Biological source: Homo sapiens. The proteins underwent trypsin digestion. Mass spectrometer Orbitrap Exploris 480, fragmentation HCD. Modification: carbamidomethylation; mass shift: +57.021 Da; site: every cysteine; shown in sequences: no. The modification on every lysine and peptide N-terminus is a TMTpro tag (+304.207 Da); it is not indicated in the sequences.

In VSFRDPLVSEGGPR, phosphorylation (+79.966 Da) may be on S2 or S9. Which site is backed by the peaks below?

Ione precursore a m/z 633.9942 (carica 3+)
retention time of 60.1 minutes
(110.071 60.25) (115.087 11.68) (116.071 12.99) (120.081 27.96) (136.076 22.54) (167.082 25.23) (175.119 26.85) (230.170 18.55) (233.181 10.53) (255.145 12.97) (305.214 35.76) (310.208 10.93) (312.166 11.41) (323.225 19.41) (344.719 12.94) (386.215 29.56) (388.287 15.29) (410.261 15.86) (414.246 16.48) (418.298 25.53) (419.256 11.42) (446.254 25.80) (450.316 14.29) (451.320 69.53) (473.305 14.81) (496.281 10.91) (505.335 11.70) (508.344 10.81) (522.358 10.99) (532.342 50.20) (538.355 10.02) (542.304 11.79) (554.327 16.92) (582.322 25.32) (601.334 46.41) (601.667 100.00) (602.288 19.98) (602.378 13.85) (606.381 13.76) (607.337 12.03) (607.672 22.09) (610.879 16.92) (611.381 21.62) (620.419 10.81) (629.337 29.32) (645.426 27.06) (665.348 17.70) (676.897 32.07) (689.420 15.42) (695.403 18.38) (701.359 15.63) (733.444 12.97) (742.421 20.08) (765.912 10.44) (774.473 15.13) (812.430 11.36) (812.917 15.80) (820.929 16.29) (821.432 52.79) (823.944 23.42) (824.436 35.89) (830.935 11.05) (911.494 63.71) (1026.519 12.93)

Site = S2; peptide = VS[Phospho]FRDPLVSEGGPR. Localization to S2 is in line with y6 at 602.288, y12^2 at 665.348 and y9 at 911.494; localization to S9 is not.

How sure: firm
Matched peaks:
m/z 175.119: y1
m/z 386.215: y4
m/z 602.288: y6
m/z 701.359: y7
m/z 911.494: y9
m/z 1026.519: y10
m/z 665.348: y12^2
m/z 255.145: y2-17
m/z 312.166: y3-17
m/z 473.305: b2-98
m/z 446.254: b5-98^2
m/z 765.912: b12-98^2
m/z 601.334: precursor-98^3
m/z 120.081: F immonium
m/z 305.214: cleaved tag
m/z 601.667: precursor-98^3+i